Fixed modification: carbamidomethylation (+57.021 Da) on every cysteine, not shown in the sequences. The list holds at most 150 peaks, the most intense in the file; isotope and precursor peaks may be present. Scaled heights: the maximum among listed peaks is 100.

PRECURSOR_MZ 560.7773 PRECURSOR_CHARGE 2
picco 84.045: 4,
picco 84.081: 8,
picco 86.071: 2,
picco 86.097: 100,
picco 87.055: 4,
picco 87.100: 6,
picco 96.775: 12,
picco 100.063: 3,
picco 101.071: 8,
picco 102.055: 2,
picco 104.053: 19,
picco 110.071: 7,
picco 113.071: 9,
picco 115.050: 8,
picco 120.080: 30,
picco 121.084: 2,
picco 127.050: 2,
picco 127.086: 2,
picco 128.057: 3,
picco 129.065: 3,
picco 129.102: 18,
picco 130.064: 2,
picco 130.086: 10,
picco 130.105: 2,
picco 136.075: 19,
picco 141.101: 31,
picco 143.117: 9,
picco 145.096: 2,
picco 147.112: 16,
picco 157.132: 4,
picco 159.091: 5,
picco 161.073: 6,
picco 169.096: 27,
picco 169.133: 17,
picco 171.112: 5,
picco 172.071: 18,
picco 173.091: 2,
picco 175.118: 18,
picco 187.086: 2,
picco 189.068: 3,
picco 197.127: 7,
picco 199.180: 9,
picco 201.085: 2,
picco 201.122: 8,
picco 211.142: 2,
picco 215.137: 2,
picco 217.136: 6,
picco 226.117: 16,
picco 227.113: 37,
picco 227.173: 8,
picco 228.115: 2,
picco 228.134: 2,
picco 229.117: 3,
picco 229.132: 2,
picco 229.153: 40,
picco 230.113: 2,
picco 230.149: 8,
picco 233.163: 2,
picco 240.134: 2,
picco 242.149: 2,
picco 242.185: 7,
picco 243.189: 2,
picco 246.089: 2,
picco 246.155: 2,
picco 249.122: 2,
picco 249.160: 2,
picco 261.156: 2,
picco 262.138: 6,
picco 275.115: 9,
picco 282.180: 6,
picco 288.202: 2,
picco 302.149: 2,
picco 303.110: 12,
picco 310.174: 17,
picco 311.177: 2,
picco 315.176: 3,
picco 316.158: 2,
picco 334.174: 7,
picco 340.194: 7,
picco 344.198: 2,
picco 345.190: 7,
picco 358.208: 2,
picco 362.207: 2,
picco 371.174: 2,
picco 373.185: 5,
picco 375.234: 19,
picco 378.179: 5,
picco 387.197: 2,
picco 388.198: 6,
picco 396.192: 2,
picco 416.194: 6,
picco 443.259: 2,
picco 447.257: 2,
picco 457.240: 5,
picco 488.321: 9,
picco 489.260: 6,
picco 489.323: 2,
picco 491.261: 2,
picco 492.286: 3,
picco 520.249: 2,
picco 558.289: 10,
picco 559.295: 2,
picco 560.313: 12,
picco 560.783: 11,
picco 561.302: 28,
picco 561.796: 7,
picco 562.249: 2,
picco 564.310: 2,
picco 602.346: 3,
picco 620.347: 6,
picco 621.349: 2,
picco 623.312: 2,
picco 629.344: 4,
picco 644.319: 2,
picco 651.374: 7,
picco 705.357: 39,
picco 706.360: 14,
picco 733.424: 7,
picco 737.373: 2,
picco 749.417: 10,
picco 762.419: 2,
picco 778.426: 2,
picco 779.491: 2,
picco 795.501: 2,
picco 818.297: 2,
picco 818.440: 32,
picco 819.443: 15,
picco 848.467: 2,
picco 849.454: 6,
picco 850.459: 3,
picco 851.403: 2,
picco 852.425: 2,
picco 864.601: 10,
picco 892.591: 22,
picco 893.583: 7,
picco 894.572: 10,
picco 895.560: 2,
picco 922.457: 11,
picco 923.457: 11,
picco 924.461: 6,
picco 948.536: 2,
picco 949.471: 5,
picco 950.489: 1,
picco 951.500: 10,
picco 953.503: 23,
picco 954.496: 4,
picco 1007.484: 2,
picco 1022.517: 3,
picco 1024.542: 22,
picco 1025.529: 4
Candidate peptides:
* GGGMIFTFYK | 0.99
Theoretical neutral mass: 1119.5423 Da; Precursor mass error: -2.0 ppm; Share of listed intensity explained: 38%; Bonds covered: 8 of 9; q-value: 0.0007; Neutral mass: 1119.540 Da; Residues whose order the peaks leave open: none
Interpreted peaks:
- 86.097: imm(L/I)
- 705.357: y5
- 818.440: y6
- 120.080: imm(F)
- 136.075: imm(Y)
- 104.053: imm(M)
- 172.071: b3
- 129.102: y1-H2O
- 310.174: y2
- 147.112: y1
- 819.443: y6 isotope
- 706.360: y5 isotope
- 303.110: b4
- 130.086: y1-NH3
- 558.289: y4
- 275.115: a4
- 84.081: imm(K-NH3)
- 115.050: b2
- 87.100: imm(L/I) isotope
- 388.198: a5
- 416.194: b5
- 457.240: y3
- 949.471: y7
- 378.179: internal-FTF-H2O
- 87.055: a2
- 396.192: internal-FTF
- 121.084: imm(F) isotope
- 344.198: internal-IFT-H2O
- 362.207: internal-IFT
- 311.177: y2 isotope
- 559.295: y4 isotope
- 302.149: internal-GMI
- 246.089: internal-GGM
- 130.105: y1-H2O isotope

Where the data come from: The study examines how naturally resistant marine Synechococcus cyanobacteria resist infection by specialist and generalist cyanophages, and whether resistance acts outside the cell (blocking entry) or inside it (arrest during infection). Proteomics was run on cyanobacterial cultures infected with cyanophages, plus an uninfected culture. Cleavage enzyme: trypsin. Instrument used: Q Exactive. Fragmentation used: HCD.